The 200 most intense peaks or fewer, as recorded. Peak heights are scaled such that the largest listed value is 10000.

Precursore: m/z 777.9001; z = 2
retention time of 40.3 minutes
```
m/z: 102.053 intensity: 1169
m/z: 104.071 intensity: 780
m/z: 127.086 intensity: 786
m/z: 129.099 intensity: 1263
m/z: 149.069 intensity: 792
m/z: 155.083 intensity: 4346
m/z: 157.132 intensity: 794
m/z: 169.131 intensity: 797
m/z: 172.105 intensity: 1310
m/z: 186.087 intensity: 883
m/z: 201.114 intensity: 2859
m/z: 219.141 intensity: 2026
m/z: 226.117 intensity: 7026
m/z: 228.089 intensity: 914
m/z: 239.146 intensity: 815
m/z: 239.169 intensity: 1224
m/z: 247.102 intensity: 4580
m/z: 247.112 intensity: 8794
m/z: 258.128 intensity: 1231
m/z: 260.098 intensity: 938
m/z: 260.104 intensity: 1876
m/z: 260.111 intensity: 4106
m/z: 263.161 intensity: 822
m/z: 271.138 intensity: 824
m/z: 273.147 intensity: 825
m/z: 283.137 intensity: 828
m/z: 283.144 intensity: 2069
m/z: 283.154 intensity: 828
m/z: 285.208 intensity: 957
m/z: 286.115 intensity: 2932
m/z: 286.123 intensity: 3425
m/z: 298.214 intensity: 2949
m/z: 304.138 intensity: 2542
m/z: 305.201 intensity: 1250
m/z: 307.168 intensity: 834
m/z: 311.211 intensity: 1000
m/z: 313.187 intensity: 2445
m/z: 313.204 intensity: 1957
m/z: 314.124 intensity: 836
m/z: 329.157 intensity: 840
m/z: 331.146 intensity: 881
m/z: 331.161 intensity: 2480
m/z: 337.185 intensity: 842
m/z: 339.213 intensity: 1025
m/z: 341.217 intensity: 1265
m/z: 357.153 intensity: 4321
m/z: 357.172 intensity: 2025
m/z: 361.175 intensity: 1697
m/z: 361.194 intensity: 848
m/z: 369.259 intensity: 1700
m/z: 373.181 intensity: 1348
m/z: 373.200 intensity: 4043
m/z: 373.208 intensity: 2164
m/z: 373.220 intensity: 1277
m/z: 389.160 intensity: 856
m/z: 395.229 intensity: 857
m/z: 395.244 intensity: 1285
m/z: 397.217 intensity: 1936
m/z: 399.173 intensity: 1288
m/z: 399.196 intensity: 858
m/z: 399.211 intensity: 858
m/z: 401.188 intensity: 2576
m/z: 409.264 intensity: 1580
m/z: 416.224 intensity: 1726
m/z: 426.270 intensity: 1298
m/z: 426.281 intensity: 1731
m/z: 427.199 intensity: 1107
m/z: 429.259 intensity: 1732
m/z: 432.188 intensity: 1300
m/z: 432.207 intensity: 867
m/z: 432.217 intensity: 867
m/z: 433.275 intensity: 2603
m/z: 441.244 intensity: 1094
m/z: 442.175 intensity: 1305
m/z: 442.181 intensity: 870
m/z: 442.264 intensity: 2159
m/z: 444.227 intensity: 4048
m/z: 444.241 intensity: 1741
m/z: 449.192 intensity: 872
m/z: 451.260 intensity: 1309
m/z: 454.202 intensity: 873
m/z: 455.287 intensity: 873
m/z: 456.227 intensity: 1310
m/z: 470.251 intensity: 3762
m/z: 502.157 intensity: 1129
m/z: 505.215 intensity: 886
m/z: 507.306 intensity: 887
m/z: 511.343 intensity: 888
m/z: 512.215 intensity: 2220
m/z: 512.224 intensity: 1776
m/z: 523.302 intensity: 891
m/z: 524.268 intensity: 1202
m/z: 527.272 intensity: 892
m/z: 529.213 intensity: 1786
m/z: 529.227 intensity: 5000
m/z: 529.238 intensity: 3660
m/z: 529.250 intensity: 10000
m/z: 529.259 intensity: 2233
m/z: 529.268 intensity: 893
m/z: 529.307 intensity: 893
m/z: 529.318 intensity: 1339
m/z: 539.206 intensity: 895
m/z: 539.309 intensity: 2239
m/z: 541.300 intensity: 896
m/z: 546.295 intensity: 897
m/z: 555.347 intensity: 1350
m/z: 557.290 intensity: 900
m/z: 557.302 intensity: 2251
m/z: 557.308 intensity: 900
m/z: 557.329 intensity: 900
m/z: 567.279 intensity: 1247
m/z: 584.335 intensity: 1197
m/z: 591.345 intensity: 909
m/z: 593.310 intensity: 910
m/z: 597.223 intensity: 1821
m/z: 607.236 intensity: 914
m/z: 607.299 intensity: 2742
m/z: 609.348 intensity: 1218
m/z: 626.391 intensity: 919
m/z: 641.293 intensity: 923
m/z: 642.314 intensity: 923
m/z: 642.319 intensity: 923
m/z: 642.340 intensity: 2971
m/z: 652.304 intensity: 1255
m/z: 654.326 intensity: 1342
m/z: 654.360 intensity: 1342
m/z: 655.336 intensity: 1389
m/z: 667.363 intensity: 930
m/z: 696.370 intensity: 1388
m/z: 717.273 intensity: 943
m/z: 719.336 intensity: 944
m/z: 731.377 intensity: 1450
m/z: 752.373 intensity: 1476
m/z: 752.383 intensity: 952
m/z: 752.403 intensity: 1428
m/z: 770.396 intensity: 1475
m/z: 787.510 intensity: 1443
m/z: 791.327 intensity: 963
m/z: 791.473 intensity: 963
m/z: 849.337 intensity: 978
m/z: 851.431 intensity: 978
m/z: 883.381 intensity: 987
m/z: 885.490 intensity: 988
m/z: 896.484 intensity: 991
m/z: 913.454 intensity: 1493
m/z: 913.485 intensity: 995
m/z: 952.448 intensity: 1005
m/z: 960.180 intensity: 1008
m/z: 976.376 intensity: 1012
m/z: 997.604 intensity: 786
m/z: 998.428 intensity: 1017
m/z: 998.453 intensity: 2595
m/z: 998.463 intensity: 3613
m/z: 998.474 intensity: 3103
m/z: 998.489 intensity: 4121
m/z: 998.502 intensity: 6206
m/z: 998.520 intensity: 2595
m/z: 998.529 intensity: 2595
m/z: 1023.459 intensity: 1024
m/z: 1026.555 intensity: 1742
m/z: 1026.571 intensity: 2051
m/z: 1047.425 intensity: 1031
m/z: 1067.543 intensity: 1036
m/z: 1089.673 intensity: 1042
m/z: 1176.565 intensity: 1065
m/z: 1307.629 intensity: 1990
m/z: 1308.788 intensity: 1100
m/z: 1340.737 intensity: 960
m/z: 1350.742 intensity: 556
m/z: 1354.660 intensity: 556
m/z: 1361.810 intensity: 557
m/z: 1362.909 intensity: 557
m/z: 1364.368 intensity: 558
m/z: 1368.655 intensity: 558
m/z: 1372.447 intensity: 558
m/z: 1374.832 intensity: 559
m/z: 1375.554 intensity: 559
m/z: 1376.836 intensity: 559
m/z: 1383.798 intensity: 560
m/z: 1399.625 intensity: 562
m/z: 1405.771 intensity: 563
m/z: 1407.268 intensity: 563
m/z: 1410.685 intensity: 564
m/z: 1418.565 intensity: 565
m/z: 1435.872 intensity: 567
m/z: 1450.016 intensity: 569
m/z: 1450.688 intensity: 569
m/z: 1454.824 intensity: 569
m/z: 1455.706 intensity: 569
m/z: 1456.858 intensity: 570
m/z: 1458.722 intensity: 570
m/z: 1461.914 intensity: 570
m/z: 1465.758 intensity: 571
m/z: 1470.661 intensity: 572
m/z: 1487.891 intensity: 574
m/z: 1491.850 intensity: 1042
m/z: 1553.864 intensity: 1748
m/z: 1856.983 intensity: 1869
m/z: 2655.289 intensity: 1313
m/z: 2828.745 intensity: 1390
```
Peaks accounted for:
mz,ion
247.112,y_2 +PM
304.138,y_3 +G
432.188,y_4 +Q
529.238,y_5 +P
642.340,y_6 +L
770.396,y_8 +GA
998.474,y_10 +PM
373.181,b_3 +LMQ
444.227,b_4 +A
557.302,b_5 +L
654.360,b_6 +P
913.454,b_9 +MGA
1026.555,b_10 +L
1405.771,b_14
286.123,y_3-H2O
512.215,y_5-NH3
427.199,b_4-NH3
539.309,b_5-H2O
416.224,a_4
529.318,a_5
Suggested sequence: LMQALPMGALPQGPM 99%
PTMs: none | Calculated mass: 1553.7768 Da | Precursor mass error: +5.7 ppm | Bond coverage: 11 of 14 | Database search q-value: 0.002 | Observed mass: 1553.786 Da | Order not shown by the fragments: L1-Q3, G8-A9

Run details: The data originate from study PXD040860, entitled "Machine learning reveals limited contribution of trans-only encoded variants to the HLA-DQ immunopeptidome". In terms of species, the sample is from Homo sapiens. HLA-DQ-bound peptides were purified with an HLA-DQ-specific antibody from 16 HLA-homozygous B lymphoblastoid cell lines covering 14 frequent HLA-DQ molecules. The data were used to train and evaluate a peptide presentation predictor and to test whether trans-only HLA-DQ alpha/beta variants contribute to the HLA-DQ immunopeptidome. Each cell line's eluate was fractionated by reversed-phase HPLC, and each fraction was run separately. The sample: run type: fraction series; strain: IHW09043; material: HLA-homozygous B lymphoblastoid cells; medium: RPMI with 15% fetal bovine serum and sodium pyruvate; extract: HLA-DQ-bound peptides (SPVL3 antibody affinity eluate); fraction: RP-HPLC fraction 25. Keep in mind that nobody digested this sample with a protease before measuring it. For these measurements the instrument was TripleTOF 5600.